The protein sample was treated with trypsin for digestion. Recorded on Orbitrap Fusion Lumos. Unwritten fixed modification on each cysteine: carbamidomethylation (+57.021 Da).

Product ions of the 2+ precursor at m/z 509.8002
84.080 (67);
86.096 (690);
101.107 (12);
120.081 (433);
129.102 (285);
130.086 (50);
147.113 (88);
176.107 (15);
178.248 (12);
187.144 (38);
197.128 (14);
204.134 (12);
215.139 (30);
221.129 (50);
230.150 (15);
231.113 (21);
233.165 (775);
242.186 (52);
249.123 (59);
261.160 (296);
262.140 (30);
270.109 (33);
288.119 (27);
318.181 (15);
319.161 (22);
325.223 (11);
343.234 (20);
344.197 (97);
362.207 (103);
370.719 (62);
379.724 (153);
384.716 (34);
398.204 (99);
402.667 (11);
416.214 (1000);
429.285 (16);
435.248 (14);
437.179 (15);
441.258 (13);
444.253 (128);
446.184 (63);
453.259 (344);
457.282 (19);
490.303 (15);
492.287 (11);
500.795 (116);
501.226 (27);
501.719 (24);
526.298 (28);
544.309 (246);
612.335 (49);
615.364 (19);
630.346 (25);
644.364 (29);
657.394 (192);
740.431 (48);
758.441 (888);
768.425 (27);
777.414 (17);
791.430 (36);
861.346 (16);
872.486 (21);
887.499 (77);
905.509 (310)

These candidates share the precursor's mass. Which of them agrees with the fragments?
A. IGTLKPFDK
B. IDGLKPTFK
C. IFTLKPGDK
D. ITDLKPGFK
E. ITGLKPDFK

Final answer: C, IFTLKPGDK.

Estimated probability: 0.99
Ions assigned: 84.08 is imm(K-NH3); 86.10 is imm(L/I); 101.11 is imm(K); 120.08 is imm(F); 129.10 is y(1)-H2O; 130.09 is y(1)-NH3; 147.11 is y(1); 187.14 is int TL-CO; 197.13 is int TL-H2O; 215.14 is int TL; 221.13 is int FT-CO; 231.11 is int FT-H2O; 233.17 is a(2); 242.19 is int LK; 249.12 is int FT; 261.16 is b(2); 262.14 is y(2); 270.11 is int PGD; 319.16 is y(3); 325.22 is int TLK-H2O; 343.23 is int TLK; 344.20 is b(3)-H2O; 362.21 is b(3); 370.72 is b(7)-NH3(2+); 379.72 is y(7)(2+); 398.20 is y(4)-H2O; 416.21 is y(4); 444.25 is y(8)-H2O(2+); 453.26 is y(8)(2+); 457.28 is b(4)-H2O; 490.30 is int FTLK; 500.80 is prec-H2O(2+); 526.30 is y(5)-H2O; 544.31 is y(5); 657.39 is y(6); 740.43 is b(7)-NH3; 758.44 is y(7); 872.49 is b(8); 887.50 is y(8)-H2O; 905.51 is y(8)